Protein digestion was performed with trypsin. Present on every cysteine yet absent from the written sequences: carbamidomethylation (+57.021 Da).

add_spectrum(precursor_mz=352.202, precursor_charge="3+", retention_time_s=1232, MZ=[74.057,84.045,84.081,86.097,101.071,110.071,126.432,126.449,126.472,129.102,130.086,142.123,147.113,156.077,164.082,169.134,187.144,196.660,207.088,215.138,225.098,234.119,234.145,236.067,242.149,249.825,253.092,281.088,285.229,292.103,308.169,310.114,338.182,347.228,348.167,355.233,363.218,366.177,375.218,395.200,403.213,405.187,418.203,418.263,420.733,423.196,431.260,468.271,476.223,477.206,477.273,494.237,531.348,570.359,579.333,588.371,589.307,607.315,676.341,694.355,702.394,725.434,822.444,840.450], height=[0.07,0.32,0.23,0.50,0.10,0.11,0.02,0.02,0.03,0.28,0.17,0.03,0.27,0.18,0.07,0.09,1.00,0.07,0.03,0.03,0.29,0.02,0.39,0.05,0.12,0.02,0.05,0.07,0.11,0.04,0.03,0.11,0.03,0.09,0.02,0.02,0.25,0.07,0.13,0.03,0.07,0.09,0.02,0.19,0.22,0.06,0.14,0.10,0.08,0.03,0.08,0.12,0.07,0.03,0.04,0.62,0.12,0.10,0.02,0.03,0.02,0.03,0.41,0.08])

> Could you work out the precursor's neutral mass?
1053.584 Da, i.e. (m/z − 1.00728) × 3.

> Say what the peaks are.
147.113 (y_1 +K) | 234.145 (y_2 +S) | 347.228 (y_3 +L) | 418.263 (y_4 +A) | 531.348 (y_5 +I) | 588.371 (y_6 +G) | 725.434 (y_7 +H) | 363.218 (y_7²⁺) | 840.450 (y_8 +N[Deamidated]) | 420.733 (y_8²⁺) | 477.273 (y_9²⁺ +L) | 215.138 (b_2 +TL) | 234.119 (b_4²⁺ +N[Deamidated]H) | 129.102 (y_1-H2O) | 130.086 (y_1-NH3) | 570.359 (y_6-H2O) | 822.444 (y_8-H2O) | 468.271 (y_9-H2O²⁺) | 187.144 (a_2) | 225.098 (int(N[Deamidated]H-CO)) | 242.149 (int(GIA)) | 253.092 (int(N[Deamidated]H)) | 308.169 (int(HGI)) | 310.114 (int(N[Deamidated]HG)) | 355.233 (int(GIAL)) | 366.177 (int(LN[Deamidated]H)) | 423.196 (int(LN[Deamidated]HG)) | 84.081 (imm(K-NH3)) | 86.097 (imm(L/I)) | 110.071 (imm(H))

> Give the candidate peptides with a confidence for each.
TLN[Deamidated]HGIALSK
Estimated confidence: 99%

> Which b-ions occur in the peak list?
b2 and b4.

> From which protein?
Pyrroloquinoline quinone-dependent pyranose dehydrogenase beta-propeller domain-containing protein (SMACR_09305, A0A8S8ZWW0), residues 99 to 108.

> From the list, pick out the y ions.
y1, y2, y3, y4, y5, y6, y7, y8 and y9.

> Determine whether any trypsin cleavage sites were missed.
No missed cleavages.